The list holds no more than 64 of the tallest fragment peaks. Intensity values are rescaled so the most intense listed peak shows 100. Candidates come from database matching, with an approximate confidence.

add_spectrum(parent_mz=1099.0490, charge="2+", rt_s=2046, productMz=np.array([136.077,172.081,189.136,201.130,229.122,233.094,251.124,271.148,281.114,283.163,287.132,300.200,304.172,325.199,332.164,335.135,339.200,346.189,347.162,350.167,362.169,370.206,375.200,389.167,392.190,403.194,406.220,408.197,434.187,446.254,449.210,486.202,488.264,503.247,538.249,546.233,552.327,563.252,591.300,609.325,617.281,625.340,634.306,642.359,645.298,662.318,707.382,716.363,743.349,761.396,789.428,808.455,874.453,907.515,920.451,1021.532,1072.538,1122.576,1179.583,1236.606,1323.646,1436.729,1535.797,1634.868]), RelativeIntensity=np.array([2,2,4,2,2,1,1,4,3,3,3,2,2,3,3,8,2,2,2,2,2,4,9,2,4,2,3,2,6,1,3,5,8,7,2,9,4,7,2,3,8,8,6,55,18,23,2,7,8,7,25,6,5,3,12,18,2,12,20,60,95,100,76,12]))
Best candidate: DLYGNVVLSGGTTMFPGIADR[Methyl]
Match confidence: 0.70
Other possibilities: DLYGNVVLSGGTTMFPGIAD[Methyl]R, 0.15
The peaks do not settle the modification site.
Fragment ions (top candidate): y1 (189.136), y2 (304.172), y3 (375.200), y6 (642.359), y7 (789.428), y8 (920.451), y9 (1021.532), y10 (1122.576), y11 (1179.583), y12 (1236.606), y13 (1323.646), y14 (1436.729), y15 (1535.797), y16 (1634.868), b2 (229.122), b3 (392.190), b4 (449.210), b5 (563.252), b6 (662.318), b7 (761.396), b8 (874.453), y2-NH3 (287.132), y6-NH3 (625.340), b5-NH3 (546.233), b6-NH3 (645.298), a2 (201.130), internal TM (233.094), internal YGN (335.135), internal PGIA (339.200), internal GNVV (370.206), Y immonium (136.077)

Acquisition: The sample: organism: Acanthamoeba castellanii; material: trophozoite cells; method: SDS-PAGE gel bands, nanoESI LC-MS/MS. Enzymatic digestion was performed using trypsin.